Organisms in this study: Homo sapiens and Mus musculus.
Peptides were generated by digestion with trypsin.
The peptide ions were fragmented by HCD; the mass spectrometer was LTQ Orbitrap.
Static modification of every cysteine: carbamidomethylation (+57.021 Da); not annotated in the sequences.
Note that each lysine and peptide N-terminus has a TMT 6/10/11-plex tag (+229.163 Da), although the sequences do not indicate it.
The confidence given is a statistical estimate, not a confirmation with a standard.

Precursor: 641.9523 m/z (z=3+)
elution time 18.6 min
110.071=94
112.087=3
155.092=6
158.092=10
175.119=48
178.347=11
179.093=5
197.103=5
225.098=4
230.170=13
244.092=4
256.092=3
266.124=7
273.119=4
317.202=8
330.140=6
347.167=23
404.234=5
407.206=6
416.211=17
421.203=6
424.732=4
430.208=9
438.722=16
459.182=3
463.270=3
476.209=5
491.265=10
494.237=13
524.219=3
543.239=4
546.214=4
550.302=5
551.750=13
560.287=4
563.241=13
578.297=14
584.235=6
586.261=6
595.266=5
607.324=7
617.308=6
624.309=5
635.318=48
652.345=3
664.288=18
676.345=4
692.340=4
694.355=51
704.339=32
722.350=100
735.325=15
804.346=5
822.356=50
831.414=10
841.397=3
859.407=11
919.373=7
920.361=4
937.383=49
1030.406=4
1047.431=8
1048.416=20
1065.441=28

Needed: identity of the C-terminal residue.
It is arginine (R).

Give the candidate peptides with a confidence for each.
SSSSGSHQDSATSEGDR - near certain

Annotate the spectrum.
y1 175.119 | y3 347.167 | y4 476.209 | y5 563.241 | y6 664.288 | y7 735.325 | y8 822.356 | y9 937.383 | y10 1065.441 | b1 317.202 | b2 404.234 | b3 491.265 | b4 578.297 | b5 635.318 | b6 722.350 | b7 859.407 | b7²⁺ 430.208 | b8²⁺ 494.237 | b9²⁺ 551.750 | b10²⁺ 595.266 | y1-NH3 158.092 | y2-NH3 273.119 | y3-NH3 330.140 | y4-NH3 459.182 | y5-NH3 546.214 | y9-H2O 919.373 | y9-NH3 920.361 | y10-H2O 1047.431 | y10-NH3 1048.416 | y10-H2O²⁺ 524.219 | b4-H2O 560.287 | b5-H2O 617.308 | b6-H2O 704.339 | b7-H2O 841.397 | b7-H2O²⁺ 421.203 | b9-NH3²⁺ 543.239 | b10-H2O²⁺ 586.261 | a3 463.270 | a4 550.302 | a5 607.324 | a6 694.355 | a7 831.414 | int(SH-CO) 197.103 | int(SH) 225.098 | int(QD) 244.092 | int(HQ) 266.124 | imm. H 110.071 | imm. R-NH3 112.087 | whole tag 230.170

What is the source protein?
CDKN2A-interacting protein (Cdkn2aip, Q8BI72, Mus musculus), residues 187 to 203.